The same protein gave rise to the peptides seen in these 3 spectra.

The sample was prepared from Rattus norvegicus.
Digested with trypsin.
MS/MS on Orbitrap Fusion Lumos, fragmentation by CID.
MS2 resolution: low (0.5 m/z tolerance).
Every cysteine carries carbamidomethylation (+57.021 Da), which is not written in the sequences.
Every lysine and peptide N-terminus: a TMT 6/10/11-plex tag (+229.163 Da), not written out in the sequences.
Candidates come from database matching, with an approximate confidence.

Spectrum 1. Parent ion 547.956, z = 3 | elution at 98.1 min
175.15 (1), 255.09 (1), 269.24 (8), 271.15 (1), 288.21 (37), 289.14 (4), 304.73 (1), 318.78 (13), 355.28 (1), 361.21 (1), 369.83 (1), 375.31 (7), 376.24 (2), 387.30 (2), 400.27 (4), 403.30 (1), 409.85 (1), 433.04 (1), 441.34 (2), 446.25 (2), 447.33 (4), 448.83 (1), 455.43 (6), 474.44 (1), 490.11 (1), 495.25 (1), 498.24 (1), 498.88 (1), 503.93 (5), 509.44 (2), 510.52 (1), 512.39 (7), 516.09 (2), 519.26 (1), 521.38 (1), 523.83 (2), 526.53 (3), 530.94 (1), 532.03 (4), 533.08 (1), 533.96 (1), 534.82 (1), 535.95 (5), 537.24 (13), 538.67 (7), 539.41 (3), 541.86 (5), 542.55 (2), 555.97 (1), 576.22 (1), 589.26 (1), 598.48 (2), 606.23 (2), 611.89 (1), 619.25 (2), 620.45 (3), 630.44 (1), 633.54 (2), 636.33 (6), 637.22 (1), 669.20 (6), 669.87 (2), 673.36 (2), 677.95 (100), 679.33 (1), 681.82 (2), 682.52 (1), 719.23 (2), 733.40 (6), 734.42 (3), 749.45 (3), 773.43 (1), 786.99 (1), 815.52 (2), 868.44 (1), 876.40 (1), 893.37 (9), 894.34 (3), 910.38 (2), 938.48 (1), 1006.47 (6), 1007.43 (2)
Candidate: AVHVLCNSEDIR
Estimated probability: 99%
Alternatives: -
Explained peaks:
269.24: b3++
288.21: y2
318.78: b4++
375.31: b5++
400.27: b2
447.33: y7++
455.43: b6++
512.39: b7++
537.24: b3
619.25: y5
620.45: b9++
636.33: b4
637.22: b4 isotope
677.95: b10++
733.40: y6
749.45: b5
893.37: y7
894.34: y7 isotope
1006.47: y8
1007.43: y8 isotope

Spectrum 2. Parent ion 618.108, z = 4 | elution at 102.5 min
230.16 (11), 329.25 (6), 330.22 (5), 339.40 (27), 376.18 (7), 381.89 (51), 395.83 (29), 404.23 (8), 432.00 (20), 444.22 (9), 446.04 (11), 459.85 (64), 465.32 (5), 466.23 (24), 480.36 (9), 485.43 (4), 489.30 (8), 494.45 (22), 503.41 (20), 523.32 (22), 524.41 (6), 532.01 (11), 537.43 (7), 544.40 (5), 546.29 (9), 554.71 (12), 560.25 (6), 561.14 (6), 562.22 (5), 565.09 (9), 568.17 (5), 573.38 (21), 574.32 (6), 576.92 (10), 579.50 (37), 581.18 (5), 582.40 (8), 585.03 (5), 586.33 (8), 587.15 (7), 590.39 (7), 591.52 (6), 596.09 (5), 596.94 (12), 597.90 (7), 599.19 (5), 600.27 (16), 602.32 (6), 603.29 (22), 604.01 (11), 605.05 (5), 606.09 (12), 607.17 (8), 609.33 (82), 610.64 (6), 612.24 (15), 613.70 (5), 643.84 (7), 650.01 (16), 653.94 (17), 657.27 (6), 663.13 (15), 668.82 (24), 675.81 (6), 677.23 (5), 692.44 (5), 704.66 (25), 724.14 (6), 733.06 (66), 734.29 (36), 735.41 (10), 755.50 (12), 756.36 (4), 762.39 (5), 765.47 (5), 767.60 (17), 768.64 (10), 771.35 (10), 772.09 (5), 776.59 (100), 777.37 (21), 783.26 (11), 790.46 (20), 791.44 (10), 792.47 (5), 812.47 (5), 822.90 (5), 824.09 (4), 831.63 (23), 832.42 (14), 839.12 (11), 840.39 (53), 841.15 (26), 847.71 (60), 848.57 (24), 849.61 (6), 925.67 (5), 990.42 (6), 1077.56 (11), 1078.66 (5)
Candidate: VHGPGIQSGTTNKPNKF
Estimated probability: 99%
Alternatives: -
Explained peaks:
329.25: b1
339.40: b5++
395.83: b6++
459.85: b7++
466.23: b2
494.45: b8-H2O++
503.41: b8++
523.32: y2 or b3
532.01: b9++
546.29: y5++
579.50: b13+++
582.40: b10++
602.32: b4-H2O
650.01: y14+++ or b15+++
653.94: y7++
704.66: y8++
733.06: y9++
767.60: y10-H2O++
776.59: y10++
790.46: b6
791.44: b6 isotope
831.63: y11-H2O++
840.39: y11++
925.67: y13++

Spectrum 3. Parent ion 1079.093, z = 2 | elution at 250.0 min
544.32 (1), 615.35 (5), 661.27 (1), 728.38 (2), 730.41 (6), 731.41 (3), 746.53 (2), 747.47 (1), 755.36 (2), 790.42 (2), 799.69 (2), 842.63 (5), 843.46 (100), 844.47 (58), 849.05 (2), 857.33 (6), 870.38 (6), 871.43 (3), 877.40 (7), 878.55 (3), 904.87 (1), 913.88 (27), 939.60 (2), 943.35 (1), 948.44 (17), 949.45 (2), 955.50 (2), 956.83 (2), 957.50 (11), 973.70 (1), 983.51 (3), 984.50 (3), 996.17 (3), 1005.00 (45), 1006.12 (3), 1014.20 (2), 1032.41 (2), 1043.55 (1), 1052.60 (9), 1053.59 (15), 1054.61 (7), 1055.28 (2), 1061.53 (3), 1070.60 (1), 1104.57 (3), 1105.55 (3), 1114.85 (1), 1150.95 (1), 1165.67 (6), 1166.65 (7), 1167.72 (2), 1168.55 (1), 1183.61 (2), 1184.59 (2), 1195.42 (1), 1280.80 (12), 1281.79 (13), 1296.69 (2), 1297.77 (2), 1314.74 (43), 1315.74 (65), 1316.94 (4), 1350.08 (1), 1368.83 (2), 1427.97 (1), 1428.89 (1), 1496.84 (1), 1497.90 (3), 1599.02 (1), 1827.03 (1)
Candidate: VGSAADIPINISETDLSLL
Estimated probability: 99%
Alternatives: -
Explained peaks:
615.35: b5
730.41: b6
731.41: b6 isotope
790.42: y7
843.46: b7
844.47: b7 isotope
877.40: y8
878.55: y8 isotope
1053.59: b9
1054.61: b9 isotope
1104.57: y10
1105.55: y10 isotope
1280.80: b11
1297.77: y12-NH3
1314.74: y12
1496.84: b13

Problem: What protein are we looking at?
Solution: Filamin A (Flna, A0A8I5ZV49).